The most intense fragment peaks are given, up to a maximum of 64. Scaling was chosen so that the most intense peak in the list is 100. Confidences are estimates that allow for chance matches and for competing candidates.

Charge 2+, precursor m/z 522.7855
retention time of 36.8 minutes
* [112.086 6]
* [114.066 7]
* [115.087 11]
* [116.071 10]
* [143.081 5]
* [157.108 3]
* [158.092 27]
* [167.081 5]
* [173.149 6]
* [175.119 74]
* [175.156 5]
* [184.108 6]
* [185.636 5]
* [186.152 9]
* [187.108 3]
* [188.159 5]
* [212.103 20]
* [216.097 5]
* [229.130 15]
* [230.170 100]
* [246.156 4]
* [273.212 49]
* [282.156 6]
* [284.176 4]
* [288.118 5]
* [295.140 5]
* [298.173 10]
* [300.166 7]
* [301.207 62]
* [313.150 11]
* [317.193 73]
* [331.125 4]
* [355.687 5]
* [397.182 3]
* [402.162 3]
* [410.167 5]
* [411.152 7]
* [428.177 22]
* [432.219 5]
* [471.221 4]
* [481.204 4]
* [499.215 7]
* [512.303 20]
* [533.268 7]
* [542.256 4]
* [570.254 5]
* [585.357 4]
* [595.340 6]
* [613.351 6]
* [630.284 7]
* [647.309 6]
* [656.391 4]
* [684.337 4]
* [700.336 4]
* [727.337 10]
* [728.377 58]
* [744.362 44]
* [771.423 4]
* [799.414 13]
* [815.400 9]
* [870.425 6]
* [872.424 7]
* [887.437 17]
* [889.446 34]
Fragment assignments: 175.119 [y1], 246.156 [y2], 317.193 [y3], 432.219 [y4], 533.268 [y5], 647.309 [y6], 744.362 [y7], 301.207 [b1], 512.303 [b3], 613.351 [b4], 728.377 [b5], 799.414 [b6], 157.108 [y1-H2O], 158.092 [y1-NH3], 229.130 [y2-NH3], 300.166 [y3-NH3], 630.284 [y6-NH3], 727.337 [y7-NH3], 595.340 [b4-H2O], 273.212 [a1], 585.357 [a4], 771.423 [a6], 115.087 [AA-CO internal], 143.081 [AA internal], 184.108 [PN-CO internal], 212.103 [PN internal], 216.097 [NT internal], 288.118 [TDA internal], 295.140 [PNT-H2O internal], 313.150 [PNT internal], 331.125 [NTD internal], 402.162 [NTDA internal], 428.177 [PNTD internal], 499.215 [PNTDA internal], 570.254 [PNTDAA internal], 112.086 [immonium R-NH3], 230.170 [whole tag]
Match: [+229.1629]-APNTDAAR, probability 99%
Molecular formula: C40[13C]4H74N13[15N]O15
Mass error: +0.2 ppm
Matched intensity: 79%
Cleavages seen: 7 of 7
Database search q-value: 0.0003
Source protein: Zinc finger protein 185 (ZNF185, O15231)
Protein positions: 333-340
Observed mass: 1043.556 Da

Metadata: In terms of species, the sample is from Homo sapiens. Sample conditions: strain: HuCCT1; material: biliary tract cancer cells; extract: whole proteome. Digestion protease: trypsin. Instrument: Q Exactive.